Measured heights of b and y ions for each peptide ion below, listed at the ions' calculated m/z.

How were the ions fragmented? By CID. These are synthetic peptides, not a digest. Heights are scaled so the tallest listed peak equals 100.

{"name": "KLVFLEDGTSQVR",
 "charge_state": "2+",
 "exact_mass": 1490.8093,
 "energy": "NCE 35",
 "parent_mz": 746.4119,
 "ions": [[242.186, 4, "b2"], [274.187, 6, "y2"], [324.177, 5, "y6(2+)"], [341.255, 15, "b3"], [365.729, 1, "b6(2+)"], [381.691, 1, "y7(2+)"], [402.246, 6, "y3"], [446.212, 9, "y8(2+)"], [451.753, 3, "b8(2+)"], [488.323, 21, "b4"], [489.278, 19, "y4"], [502.277, 6, "b9(2+)"], [576.288, 5, "y10(2+)"], [590.326, 50, "y5"], [601.407, 43, "b5"], [625.822, 7, "y11(2+)"], [647.347, 90, "y6"], [659.356, 7, "b12(2+)"], [682.364, 20, "y12(2+)"], [730.450, 32, "b6"], [762.374, 54, "y7"], [845.477, 56, "b7"], [891.417, 100, "y8"], [902.498, 11, "b8"], [1003.546, 13, "b9"], [1004.501, 69, "y9"], [1090.578, 7, "b10"], [1151.569, 96, "y10"], [1218.636, 4, "b11"], [1250.638, 54, "y11"], [1317.705, 12, "b12"], [1363.722, 23, "y12"]]}

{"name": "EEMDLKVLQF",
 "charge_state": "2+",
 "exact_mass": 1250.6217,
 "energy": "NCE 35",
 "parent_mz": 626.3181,
 "ions": [[259.092, 5, "b2"], [294.145, 16, "y2"], [374.242, 4, "y6(2+)"], [390.133, 9, "b3"], [407.229, 9, "y3"], [423.207, 7, "b7(2+)"], [431.755, 2, "y7(2+)"], [497.276, 11, "y8(2+)"], [505.160, 8, "b4"], [506.297, 13, "y4"], [543.779, 97, "b9(2+)"], [561.797, 18, "y9(2+)"], [618.244, 100, "b5"], [634.392, 22, "y5"], [746.339, 5, "b6"], [747.476, 16, "y6"], [845.407, 12, "b7"], [862.503, 11, "y7"], [958.491, 25, "b8"], [993.544, 7, "y8"], [1086.550, 20, "b9"], [1122.586, 1, "y9"]]}

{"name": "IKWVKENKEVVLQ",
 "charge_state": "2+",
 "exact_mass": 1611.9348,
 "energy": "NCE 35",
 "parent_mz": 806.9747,
 "ions": [[242.186, 1, "b2"], [260.160, 3, "y2"], [358.221, 1, "y6(2+)"], [359.229, 1, "y3"], [415.243, 1, "y7(2+)"], [428.266, 4, "b3"], [458.297, 1, "y4"], [527.334, 6, "b4"], [543.811, 1, "y9(2+)"], [578.330, 1, "b9(2+)"], [587.340, 1, "y5"], [593.346, 1, "y10(2+)"], [627.864, 5, "b10(2+)"], [655.429, 4, "b5"], [677.398, 28, "b11(2+)"], [686.385, 14, "y11(2+)"], [715.435, 2, "y6"], [733.940, 100, "b12(2+)"], [750.433, 1, "y12(2+)"], [784.472, 3, "b6"], [829.478, 4, "y7"], [898.515, 2, "b7"], [958.520, 6, "y8"], [1026.609, 4, "b8"], [1086.615, 9, "y9"], [1155.652, 2, "b9"], [1185.684, 3, "y10"], [1254.720, 9, "b10"], [1353.789, 13, "b11"], [1371.763, 4, "y11"], [1466.873, 3, "b12"], [1499.858, 1, "y12"]]}

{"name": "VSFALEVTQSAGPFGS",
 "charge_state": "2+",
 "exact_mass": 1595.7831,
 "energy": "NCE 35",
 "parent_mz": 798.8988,
 "ions": [[310.140, 2, "y3"], [334.176, 7, "b3"], [405.213, 8, "b4"], [407.193, 23, "y4"], [464.214, 35, "y5"], [518.297, 32, "b5"], [535.251, 16, "y6"], [622.283, 78, "y7"], [647.340, 57, "b6"], [746.408, 100, "b7"], [750.342, 40, "y8"], [847.456, 26, "b8"], [851.389, 84, "y9"], [950.458, 55, "y10"], [975.515, 88, "b9"], [1062.547, 48, "b10"], [1079.500, 46, "y11"], [1133.584, 57, "b11"], [1190.605, 69, "b12"], [1192.584, 24, "y12"], [1263.622, 5, "y13"], [1287.658, 3, "b13"], [1434.726, 8, "b14"], [1491.748, 1, "b15"], [1497.722, 1, "y15"]]}

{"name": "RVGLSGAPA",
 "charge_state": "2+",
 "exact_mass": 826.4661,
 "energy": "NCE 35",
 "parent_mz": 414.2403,
 "ions": [[187.108, 65, "y2"], [256.177, 1, "b2"], [257.161, 1, "b5(2+)"], [258.145, 1, "y3"], [313.198, 1, "b3"], [315.166, 1, "y4"], [321.190, 2, "b7(2+)"], [369.716, 13, "b8(2+)"], [402.198, 2, "y5"], [426.282, 3, "b4"], [513.314, 1, "b5"], [515.282, 1, "y6"], [570.336, 1, "b6"], [572.304, 1, "y7"], [641.373, 100, "b7"], [671.372, 1, "y8"], [738.426, 1, "b8"]]}

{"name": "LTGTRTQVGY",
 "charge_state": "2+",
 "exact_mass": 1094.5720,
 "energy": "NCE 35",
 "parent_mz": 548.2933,
 "ions": [[182.081, 22, "y1"], [215.139, 16, "b2"], [239.103, 47, "y2"], [265.158, 1, "b5(2+)"], [272.160, 1, "b3"], [338.171, 21, "y3"], [362.193, 1, "y6(2+)"], [373.208, 6, "b4"], [379.711, 4, "b7(2+)"], [412.717, 1, "y7(2+)"], [429.246, 22, "b8(2+)"], [441.227, 20, "y8(2+)"], [457.756, 41, "b9(2+)"], [466.230, 5, "y4"], [491.751, 17, "y9(2+)"], [529.309, 13, "b5"], [567.277, 6, "y5"], [630.357, 6, "b6"], [723.378, 10, "y6"], [758.416, 55, "b7"], [824.426, 5, "y7"], [857.484, 100, "b8"], [881.448, 88, "y8"], [914.505, 34, "b9"], [982.495, 9, "y9"]]}